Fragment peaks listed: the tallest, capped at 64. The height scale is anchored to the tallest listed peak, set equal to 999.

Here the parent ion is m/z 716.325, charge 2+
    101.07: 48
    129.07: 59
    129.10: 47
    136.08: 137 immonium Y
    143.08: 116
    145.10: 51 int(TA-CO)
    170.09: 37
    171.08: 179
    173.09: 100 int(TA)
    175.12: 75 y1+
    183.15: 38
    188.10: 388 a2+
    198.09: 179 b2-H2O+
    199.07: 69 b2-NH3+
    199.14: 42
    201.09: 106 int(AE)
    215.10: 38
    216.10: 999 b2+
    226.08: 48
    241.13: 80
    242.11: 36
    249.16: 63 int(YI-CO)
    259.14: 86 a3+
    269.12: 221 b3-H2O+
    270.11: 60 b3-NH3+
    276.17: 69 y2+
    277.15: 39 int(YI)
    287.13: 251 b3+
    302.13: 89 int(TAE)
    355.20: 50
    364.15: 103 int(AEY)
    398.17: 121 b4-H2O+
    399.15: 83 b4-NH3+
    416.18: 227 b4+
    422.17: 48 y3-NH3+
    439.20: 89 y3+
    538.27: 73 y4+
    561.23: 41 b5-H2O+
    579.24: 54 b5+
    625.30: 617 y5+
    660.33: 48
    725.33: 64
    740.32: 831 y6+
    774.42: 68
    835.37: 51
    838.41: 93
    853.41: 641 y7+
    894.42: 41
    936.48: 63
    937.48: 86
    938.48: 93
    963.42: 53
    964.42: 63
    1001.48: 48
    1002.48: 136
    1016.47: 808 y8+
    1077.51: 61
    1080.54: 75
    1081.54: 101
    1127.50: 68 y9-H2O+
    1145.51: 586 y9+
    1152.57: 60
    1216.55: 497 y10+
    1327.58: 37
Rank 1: NTAEYIDSVM(+31.99)TR
Probability correct: 0.90
Chemical formula: C58H94N16O24S
Theoretical neutral mass: 1430.6348 Da
Intensity explained: 79%
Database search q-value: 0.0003
From protein: Protein translocase subunit SecY (secY, A0A0H5B617)
Residues: 357-368
Species: Prevotella intermedia
Observed mass: 1430.635 Da
Order not fixed by the main ion series: N1-T2

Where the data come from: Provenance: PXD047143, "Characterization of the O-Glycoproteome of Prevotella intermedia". Material from Prevotella intermedia ATCC 25611 = DSM 20706 was analysed. Cleaved with trypsin. The peptides were measured on Orbitrap Fusion Lumos.